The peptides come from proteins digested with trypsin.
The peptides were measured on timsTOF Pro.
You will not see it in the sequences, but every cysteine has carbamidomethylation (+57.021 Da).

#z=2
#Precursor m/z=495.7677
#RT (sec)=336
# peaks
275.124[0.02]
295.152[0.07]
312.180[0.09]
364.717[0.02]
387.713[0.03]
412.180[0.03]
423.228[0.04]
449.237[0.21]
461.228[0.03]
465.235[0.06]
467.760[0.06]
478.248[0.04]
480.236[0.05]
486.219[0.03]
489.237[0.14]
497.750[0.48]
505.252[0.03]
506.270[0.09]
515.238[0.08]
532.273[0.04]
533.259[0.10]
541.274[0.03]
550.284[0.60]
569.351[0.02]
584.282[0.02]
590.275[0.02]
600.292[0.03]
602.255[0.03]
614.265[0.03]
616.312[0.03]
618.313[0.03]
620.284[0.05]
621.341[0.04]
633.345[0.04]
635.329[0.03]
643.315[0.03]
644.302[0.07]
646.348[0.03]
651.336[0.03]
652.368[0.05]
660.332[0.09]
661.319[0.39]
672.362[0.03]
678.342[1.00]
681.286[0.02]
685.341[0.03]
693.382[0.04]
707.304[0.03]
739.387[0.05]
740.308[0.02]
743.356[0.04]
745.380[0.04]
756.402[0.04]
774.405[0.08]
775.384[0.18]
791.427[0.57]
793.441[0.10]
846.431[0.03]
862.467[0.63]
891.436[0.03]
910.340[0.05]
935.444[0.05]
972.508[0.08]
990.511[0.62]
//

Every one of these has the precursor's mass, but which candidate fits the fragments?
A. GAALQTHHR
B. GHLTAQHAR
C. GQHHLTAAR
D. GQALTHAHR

A (GAALQTHHR).

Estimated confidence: very high
What each peak is: 275.12 int. HH; 295.15 y2-17; 312.18 y2; 449.24 y3; 532.27 y4-18; 533.26 y4-17; 550.28 y4; 660.33 y5-18; 661.32 y5-17; 678.34 y5; 774.41 y6-17; 791.43 y6; 862.47 y7